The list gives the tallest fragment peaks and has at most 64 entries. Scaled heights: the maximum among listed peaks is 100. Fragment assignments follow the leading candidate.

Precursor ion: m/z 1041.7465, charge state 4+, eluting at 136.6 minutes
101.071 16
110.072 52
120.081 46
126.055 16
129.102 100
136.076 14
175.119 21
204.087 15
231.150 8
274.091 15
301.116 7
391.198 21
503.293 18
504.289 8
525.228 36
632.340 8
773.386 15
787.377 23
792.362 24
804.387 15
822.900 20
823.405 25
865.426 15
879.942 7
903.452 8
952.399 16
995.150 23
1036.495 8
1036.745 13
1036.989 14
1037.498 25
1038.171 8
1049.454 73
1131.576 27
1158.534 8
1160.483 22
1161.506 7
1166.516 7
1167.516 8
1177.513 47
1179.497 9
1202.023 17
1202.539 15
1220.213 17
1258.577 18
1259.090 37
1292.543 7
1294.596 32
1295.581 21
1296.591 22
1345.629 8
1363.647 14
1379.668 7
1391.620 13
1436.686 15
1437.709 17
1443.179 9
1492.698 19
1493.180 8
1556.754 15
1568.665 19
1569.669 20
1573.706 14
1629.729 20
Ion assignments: none made
Proposed peptide: unassigned
Precursor neutral mass: 4162.957 Da

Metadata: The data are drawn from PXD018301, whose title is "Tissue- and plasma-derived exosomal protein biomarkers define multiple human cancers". Organisms in this study: Homo sapiens and Mus musculus. Sample conditions: material: exosomes from cell culture supernatant; extract: sequential ultracentrifugation, tryptic digest. The proteins were cleaved with trypsin. Method used for fragmentation: HCD.